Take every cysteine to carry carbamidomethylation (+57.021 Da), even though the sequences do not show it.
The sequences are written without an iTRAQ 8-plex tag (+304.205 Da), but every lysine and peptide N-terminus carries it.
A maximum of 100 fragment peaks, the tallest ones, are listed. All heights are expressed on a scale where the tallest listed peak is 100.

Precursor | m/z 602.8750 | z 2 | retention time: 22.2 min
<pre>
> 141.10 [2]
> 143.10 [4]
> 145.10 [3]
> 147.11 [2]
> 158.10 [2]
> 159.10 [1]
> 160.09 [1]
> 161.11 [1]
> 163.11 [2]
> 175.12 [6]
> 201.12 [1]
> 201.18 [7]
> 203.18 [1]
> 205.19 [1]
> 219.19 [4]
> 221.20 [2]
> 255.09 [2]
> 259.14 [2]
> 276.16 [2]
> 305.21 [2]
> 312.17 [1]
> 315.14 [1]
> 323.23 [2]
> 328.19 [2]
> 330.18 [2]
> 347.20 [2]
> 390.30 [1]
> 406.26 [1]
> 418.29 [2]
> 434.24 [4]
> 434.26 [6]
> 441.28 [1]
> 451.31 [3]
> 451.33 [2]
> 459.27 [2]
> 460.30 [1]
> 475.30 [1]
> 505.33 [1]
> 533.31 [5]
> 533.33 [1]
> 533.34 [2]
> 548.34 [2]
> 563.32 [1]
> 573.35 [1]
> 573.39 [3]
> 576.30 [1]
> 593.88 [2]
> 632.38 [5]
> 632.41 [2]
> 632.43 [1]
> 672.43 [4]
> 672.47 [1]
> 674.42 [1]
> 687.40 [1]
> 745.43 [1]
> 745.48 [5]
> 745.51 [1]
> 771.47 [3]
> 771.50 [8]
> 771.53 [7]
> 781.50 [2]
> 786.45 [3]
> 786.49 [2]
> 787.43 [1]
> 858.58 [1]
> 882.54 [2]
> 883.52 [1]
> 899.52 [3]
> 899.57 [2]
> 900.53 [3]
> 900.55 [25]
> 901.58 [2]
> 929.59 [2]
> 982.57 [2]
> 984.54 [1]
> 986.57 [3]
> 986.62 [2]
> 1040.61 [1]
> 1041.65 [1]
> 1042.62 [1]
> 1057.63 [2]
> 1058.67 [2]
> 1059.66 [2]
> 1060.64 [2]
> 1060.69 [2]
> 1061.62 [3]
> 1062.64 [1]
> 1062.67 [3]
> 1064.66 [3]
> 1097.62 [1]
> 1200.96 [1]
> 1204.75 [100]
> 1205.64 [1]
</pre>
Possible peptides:
  EVVLIATR (90%)
Chemical formula: C47[13C]7H97N14[15N]O15 | Precursor mass error: -11.6 ppm | Backbone bonds with an ion: 6 of 7 | Taxon: Arachis hypogaea | Stretches of unproven order: V3-L4
Explained peaks:
175.12  y1
276.16  y2
347.20  y3
460.30  y4
672.43  y6
771.50  y7
434.26  b1
533.33  b2
745.48  b4
929.59  b6
158.10  y1-NH3
259.14  y2-NH3
330.18  y3-NH3
406.26  a1
505.33  a2
593.88  parent-H2O²⁺
1204.75  parent
305.21  intact tag

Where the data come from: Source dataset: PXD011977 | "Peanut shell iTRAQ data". Taxon: Arachis hypogaea. Recorded for this sample: run type: fraction series; material: shell; extract: high-pH reversed-phase peptide fraction; itraq channels: mixed treatment conditions. Protease used: trypsin. The instrument used was TripleTOF 5600.